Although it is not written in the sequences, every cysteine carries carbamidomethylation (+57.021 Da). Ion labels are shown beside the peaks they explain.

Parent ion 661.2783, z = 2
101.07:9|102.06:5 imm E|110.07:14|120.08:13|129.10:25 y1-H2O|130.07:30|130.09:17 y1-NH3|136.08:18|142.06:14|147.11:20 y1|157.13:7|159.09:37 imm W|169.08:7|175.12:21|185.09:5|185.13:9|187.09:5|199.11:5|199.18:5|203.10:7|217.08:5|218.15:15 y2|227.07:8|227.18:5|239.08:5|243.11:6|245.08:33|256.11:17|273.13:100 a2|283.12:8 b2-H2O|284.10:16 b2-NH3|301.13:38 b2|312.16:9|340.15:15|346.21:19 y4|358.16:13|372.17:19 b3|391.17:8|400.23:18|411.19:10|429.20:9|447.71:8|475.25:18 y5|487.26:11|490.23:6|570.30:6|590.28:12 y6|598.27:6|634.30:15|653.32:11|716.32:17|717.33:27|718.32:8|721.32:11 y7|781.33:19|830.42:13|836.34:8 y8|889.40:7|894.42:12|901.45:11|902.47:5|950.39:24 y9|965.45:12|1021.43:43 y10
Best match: NWANDMDEGAAK - very high, 99%
Monoisotopic mass: 1320.5405 Da
Precursor error: +1.2 ppm
Explained intensity: 45%
Bonds covered: 9 of 11
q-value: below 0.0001
Source protein: Proteasome subunit alpha type (Esi_0003_0161, D7FW08)
Taxon: Ectocarpus siliculosus
Probably mixed in: EDIALM(ox)M(ox)SPGAR (2+, m/z 661.81): y1 175.12, b2 245.08, b3 358.16, y4 400.23, b4 429.20, y5 487.26, y6 634.30, y7 781.33, y8 894.42, y9 965.45

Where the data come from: organism=Ectocarpus siliculosus. Experimental condition: strain: Ec32; material: histones from isolated nuclei; extract: acid-extracted histones, SDS-PAGE gel band, protease digest. The protease used was trypsin. Peptides were fragmented with HCD and the spectra were recorded on Q Exactive HF-X.